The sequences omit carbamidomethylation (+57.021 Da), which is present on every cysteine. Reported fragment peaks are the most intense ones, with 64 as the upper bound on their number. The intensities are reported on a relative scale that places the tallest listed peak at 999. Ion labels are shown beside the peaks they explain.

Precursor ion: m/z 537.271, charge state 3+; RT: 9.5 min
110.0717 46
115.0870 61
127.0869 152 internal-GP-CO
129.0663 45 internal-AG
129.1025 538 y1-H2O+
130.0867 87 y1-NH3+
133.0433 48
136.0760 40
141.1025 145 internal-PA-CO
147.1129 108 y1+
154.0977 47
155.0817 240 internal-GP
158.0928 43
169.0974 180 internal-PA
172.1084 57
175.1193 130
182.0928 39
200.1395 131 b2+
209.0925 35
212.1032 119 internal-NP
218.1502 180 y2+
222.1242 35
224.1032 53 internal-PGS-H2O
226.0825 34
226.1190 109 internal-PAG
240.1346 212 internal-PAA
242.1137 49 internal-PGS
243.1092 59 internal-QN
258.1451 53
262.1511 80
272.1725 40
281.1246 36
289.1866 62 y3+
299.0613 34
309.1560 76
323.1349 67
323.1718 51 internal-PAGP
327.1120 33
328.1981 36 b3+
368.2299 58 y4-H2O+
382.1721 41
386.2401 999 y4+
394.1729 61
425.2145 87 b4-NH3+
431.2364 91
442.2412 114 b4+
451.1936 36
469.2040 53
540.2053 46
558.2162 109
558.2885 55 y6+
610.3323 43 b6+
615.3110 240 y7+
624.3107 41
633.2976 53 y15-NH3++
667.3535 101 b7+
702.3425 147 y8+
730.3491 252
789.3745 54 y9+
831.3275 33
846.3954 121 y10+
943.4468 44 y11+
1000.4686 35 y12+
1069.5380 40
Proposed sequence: AKQNPAGPGSSGGDPAAK
Reliability: firm
Formula: C66H108N22O25 | Matched intensity: 72% | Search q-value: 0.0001 | Protein's organism: Mus musculus | Precursor neutral mass: 1608.791 Da

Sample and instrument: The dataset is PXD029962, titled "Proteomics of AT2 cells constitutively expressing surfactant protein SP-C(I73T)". The sample analysed here came from Mus musculus. Experimental condition: strain: C57BL/6J; material: isolated lung alveolar type 2 cells; genotype: Sftpc I73T knock-in (I73T/CreERT). Digestion: trypsin. Spectra were recorded on Q Exactive HF using HCD fragmentation.